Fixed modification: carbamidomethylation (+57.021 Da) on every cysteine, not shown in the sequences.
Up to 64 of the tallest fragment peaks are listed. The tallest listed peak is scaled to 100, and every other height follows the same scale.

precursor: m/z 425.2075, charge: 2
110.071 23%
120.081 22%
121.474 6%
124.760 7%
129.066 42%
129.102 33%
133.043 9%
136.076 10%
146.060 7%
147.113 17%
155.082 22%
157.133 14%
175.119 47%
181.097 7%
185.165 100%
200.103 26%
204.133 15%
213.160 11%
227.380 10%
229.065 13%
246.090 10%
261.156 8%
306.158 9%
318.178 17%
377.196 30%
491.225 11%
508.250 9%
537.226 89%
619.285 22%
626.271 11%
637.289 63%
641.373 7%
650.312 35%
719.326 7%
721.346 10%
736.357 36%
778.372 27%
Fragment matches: 175.119 = y1, 306.158 = y2, 377.196 = y3, 537.226 = y4, 650.312 = y5, 721.346 = y6, 778.372 = y7, 129.066 = b2, 200.103 = b3, 133.043 = imm. C(cam)
Hits:
- AGALCAMR (confidence 0.99)
Mods: only the fixed ones
Theoretical neutral mass: 848.3997 Da
Error: +0.9 ppm
Cleavages seen: 7 of 7
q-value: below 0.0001
Protein: HEAT repeat-containing protein 5B (HEATR5B, Q9P2D3)
Organism: Homo sapiens
Order not shown by the fragments: none

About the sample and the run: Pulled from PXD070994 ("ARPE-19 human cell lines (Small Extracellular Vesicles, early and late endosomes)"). Source organism: Homo sapiens. Conditions of this sample: strain: ARPE-19; material: late endosomes; genotype: wild type. Protease: trypsin. Which instrument? Q Exactive HF.